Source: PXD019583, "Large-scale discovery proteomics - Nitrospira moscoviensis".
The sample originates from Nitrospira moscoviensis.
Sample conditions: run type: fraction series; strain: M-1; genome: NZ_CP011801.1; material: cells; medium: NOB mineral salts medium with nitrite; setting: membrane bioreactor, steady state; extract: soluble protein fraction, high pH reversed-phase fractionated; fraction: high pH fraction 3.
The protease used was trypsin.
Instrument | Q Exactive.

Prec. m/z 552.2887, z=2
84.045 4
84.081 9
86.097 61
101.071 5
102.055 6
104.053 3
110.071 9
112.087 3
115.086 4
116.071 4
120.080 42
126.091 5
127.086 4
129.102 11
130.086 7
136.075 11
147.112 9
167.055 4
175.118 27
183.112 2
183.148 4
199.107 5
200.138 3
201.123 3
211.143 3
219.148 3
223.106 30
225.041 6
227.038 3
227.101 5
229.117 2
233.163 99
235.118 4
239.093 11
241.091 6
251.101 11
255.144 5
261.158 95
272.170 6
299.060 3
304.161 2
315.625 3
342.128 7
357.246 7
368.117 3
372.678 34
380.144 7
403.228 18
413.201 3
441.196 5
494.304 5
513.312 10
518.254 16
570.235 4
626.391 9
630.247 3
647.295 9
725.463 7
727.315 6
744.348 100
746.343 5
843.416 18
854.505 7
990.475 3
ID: LFVPEDVER
Probability: 0.99
Mods: none
Calculated monoisotopic mass: 1102.5659 Da
Explained intensity: 69%
Bonds covered: 8 of 8
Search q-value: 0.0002
Source protein: Putative phytochrome sensor protein (NITMOv2_0464, A0A0K2G7K2)
Ion assignments:
- E-H2O immonium, 84.045
- L/I immonium, 86.097
- E immonium, 102.055
- R-NH3 immonium, 112.087
- F immonium, 120.080
- y1, 175.118
- int(PE-CO), 199.107
- int(VE-CO), 201.123
- int(PE), 227.101
- int(VE), 229.117
- a2, 233.163
- b2, 261.158
- y2, 304.161
- int(PED), 342.128
- y6(2+), 372.678
- y3, 403.228
- int(VPED), 441.196
- y4, 518.254
- int(PEDVE), 570.235
- y5, 647.295
- y6-NH3, 727.315
- y6, 744.348
- y7, 843.416
- y8, 990.475
Looks chimeric with: SYEVLLQPR (2+), giving b2 251.101, y2 272.170, b3 380.144, y4 513.312, y5 626.391, y6 725.463, y7 854.505